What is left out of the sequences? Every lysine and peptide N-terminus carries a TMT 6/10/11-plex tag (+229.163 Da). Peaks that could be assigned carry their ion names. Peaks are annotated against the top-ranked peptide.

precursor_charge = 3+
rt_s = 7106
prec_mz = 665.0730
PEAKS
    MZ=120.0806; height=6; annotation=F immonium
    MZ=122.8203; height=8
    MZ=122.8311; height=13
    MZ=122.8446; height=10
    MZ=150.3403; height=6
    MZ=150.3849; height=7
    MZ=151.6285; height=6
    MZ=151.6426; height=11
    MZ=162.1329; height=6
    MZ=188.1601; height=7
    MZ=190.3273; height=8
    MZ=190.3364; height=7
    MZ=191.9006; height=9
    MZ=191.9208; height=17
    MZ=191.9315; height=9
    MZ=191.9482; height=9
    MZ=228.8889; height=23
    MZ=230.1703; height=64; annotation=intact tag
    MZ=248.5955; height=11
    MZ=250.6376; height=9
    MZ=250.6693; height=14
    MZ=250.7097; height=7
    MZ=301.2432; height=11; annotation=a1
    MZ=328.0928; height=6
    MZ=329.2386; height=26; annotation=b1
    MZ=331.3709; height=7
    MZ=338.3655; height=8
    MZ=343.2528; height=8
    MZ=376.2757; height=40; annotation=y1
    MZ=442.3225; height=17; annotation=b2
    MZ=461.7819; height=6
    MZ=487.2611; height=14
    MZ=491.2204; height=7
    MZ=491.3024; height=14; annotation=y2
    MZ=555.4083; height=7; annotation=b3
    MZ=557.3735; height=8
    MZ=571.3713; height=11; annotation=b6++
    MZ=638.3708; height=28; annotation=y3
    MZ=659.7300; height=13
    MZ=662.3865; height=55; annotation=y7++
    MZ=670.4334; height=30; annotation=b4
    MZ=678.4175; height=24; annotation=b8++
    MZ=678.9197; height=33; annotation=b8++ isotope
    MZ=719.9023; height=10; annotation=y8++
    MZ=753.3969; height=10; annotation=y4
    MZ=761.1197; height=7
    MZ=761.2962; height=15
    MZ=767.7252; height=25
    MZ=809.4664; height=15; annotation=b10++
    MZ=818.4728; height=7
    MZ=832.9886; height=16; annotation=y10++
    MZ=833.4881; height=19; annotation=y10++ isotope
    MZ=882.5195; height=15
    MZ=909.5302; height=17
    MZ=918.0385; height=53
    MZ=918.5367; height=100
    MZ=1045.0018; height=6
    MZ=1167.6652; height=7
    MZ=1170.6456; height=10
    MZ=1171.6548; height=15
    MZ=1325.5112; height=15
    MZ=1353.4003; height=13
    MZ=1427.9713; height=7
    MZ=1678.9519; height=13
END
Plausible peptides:
1. VLIDNKVDFDK [99%]
Elemental formula: C83[13C]12H156N17[15N]3O25 | Monoisotopic mass: 1992.1864 Da | Bond coverage: 9 of 10 | Neutral mass: 1992.197 Da | Order not shown by the fragments: N5-K6

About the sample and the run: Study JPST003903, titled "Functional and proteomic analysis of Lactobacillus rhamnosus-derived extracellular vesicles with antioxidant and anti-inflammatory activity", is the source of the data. Origin (species): Lacticaseibacillus rhamnosus. Recorded for this sample: strain: BS-Pro-8 (KCTC 15876BP); material: bacterial vesicles (extracellular vesicles and cell-derived vesicles, pooled); method: TMT 6-plex, nano-LC C18, Orbitrap Exploris 480; tmt channels: extracellular vesicles and cell-derived vesicles. Digestion protease: trypsin. The fragments were produced by HCD.